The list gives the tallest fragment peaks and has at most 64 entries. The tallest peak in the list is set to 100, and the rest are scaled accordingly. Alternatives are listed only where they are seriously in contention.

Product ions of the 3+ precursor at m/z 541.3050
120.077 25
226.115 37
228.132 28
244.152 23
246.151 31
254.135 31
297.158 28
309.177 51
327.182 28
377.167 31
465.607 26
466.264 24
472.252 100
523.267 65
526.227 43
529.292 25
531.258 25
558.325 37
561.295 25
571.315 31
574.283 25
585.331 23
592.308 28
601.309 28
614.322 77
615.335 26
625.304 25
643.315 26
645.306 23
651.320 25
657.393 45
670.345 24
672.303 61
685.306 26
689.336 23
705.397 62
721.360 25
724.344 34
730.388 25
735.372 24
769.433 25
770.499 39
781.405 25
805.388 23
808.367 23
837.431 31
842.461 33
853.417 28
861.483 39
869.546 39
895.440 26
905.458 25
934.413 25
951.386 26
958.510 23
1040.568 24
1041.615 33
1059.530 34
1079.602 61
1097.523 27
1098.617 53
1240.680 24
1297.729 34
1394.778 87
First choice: GAVPGAAGGDVIVRPASK
Conf.: very strong, 99%
Close rivals: none found
Calculated monoisotopic mass: 1620.8948 Da; Precursor mass error: -1.0 ppm; Intensity explained: 22%; Bonds covered: 10 of 17; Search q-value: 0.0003; Precursor neutral mass: 1620.893 Da; Order not shown by the fragments: G1-V3, G9-D10, R14-K18
Fragment matches: 226.115 = internal PGA, 228.132 = b3, 558.325 = y5, 585.331 = y12^2, 657.393 = y6, 770.499 = y7, 869.546 = y8, 1041.615 = y10, 1098.617 = y11, 1240.680 = y13, 1297.729 = y14, 1394.778 = y15

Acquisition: Proteins were cut into peptides with trypsin. Measurements were performed with TripleTOF 5600 as the instrument.